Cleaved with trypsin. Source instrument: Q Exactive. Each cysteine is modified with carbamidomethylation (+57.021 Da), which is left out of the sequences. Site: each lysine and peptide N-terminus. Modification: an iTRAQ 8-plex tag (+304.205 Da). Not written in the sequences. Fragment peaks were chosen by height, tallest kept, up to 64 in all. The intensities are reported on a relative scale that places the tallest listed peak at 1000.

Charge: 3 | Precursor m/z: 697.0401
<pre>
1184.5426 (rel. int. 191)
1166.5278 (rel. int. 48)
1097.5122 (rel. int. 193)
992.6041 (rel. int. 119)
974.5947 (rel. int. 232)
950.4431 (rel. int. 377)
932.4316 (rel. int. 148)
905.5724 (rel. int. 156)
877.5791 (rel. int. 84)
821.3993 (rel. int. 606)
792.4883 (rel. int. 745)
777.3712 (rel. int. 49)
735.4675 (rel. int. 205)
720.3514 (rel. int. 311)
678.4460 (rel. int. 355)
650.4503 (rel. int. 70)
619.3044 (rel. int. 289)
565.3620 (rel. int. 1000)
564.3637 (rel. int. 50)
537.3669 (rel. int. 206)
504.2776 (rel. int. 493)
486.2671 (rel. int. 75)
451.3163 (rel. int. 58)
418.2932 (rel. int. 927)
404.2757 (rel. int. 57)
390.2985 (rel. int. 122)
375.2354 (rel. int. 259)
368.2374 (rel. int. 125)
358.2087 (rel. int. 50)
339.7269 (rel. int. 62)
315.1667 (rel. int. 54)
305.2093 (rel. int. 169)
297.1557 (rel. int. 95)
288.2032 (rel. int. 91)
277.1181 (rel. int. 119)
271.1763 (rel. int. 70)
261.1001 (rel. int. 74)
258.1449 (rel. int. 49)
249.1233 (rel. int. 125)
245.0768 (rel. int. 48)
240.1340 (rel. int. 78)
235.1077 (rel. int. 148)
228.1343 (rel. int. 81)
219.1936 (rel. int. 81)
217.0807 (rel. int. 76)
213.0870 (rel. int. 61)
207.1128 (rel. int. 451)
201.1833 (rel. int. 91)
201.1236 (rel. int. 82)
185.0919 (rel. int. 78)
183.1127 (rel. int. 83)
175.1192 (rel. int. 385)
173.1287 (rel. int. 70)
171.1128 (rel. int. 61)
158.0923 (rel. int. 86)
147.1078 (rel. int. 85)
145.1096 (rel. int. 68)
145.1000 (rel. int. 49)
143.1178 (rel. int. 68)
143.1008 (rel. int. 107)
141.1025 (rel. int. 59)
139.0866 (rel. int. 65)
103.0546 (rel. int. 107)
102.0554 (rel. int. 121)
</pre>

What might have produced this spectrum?
LFIGGLSFETTDESLR (prob. 0.99)

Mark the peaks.
b2 565.3620, b1 418.2932, b5 792.4883, y7 821.3993, y4 504.2776, int SF-CO 207.1128, y1 175.1192, y8 950.4431, b3 678.4460, y6 720.3514, y5 619.3044, y3 375.2354, b7-H2O 974.5947, a2 537.3669, b4 735.4675, y9 1097.5122, y10 1184.5426, b6 905.5724, y8-H2O 932.4316, int SF 235.1077, int FE-CO 249.1233, a1 390.2985, imm. E 102.0554, int FE 277.1181, b7 992.6041, y2 288.2032, y1-NH3 158.0923, a6 877.5791, int LS-H2O 183.1127, int LS 201.1236, int IGG 228.1343, int GLS-H2O 240.1340, int TD 217.0807, y4-H2O 486.2671, a3 650.4503, int LS-CO 173.1287, y2-NH3 271.1763, int IG-CO 143.1178, int IG 171.1128, int GGLS 315.1667, y3-NH3 358.2087, int GLS 258.1449, int DE 245.0768, y10-H2O 1166.5278

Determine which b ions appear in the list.
b1, b2, b3, b4, b5, b6 and b7.

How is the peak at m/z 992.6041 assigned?
m/z 992.6041 is b7: the first 7 residues (LFIGGLS), charge 1+.